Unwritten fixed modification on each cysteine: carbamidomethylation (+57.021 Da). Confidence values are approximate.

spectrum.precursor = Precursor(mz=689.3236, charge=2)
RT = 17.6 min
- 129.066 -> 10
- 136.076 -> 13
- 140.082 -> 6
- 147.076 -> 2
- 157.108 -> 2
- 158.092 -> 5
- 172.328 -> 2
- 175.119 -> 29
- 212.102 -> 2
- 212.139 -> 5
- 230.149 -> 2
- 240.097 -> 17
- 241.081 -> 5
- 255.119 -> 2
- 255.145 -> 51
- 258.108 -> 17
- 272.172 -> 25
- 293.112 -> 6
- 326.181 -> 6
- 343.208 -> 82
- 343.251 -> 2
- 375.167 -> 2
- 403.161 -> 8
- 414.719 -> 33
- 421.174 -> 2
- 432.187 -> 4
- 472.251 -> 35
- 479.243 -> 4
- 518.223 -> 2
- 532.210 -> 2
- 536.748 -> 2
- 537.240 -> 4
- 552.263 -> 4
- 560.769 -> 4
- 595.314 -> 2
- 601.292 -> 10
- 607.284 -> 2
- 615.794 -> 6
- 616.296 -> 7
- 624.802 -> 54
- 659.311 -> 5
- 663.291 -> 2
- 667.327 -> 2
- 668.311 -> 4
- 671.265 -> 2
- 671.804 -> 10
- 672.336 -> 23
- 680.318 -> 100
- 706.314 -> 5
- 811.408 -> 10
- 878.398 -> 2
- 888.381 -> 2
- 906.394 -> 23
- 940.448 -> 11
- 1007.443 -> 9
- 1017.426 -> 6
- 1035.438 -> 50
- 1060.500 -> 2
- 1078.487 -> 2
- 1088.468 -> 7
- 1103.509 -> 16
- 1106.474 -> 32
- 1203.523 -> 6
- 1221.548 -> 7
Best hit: EQYERAEEAPR
Estimated probability: 99%
Other candidates: none in contention
Error: +0.4 ppm; Cleavages seen: 10 of 10; Protein match: Filensin (BFSP1, Q06002); Taxon: Bos taurus; Order not shown by the fragments: none
Explained peaks:
136.076,Y immonium
157.108,y1-H2O
158.092,y1-NH3
175.119,y1
240.097,b2-H2O
241.081,b2-NH3
255.145,y2-NH3
258.108,b2
272.172,y2
293.112,YE internal
326.181,y3-NH3
343.208,y3
403.161,b3-H2O
414.719,y7^2
421.174,b3
472.251,y4
479.243,y8^2
518.223,b8^2
552.263,y9-NH3^2
560.769,y9^2
601.292,y5
615.794,y10-H2O^2
616.296,y10-H2O^2 isotope
624.802,y10^2
672.336,y6
680.318,prec-H2O^2
706.314,b5
811.408,y7-NH3
878.398,a7
888.381,b7-H2O
906.394,b7
940.448,y8-NH3
1007.443,a8
1017.426,b8-H2O
1035.438,b8
1088.468,b9-H2O
1103.509,y9-NH3
1106.474,b9
1203.523,b10

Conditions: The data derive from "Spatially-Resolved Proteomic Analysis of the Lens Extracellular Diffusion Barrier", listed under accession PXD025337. Derived from Bos taurus. The sample: material: lens cortex (laser capture microdissected). Digested with trypsin. Instrument = Q Exactive Plus; fragmentation = HCD.